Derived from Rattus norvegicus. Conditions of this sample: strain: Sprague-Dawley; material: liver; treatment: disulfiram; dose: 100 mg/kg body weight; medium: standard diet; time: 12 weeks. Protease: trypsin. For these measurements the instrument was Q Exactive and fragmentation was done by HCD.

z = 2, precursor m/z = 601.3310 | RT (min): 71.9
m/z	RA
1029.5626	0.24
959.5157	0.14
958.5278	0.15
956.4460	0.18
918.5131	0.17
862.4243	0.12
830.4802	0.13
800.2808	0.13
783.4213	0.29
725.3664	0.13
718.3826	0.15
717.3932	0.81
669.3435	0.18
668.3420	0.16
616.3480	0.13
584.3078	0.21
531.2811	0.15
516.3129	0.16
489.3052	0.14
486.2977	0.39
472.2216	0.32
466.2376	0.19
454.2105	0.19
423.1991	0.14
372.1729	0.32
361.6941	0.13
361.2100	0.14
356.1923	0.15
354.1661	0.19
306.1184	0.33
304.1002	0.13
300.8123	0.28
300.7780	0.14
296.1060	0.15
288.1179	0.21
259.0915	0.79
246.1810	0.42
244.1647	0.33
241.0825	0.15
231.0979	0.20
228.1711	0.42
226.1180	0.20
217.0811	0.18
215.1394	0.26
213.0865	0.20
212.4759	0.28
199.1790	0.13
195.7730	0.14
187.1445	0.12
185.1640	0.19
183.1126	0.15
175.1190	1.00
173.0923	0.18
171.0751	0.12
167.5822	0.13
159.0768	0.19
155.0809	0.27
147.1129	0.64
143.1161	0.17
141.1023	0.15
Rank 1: EELLPMKDVK - 99%
PTMs: none | Explained intensity: 33% | Bonds covered: 7 of 9 | Order not shown by the fragments: P5-M6
Peak identities:
* 147.11 = y1
* 228.17 = y2-18
* 231.10 = a2
* 241.08 = b2-18
* 246.18 = y2
* 259.09 = b2
* 354.17 = b3-18
* 361.21 = y3
* 372.17 = b3
* 472.22 = PMKD internal
* 489.31 = y4
* 717.39 = y6
* 830.48 = y7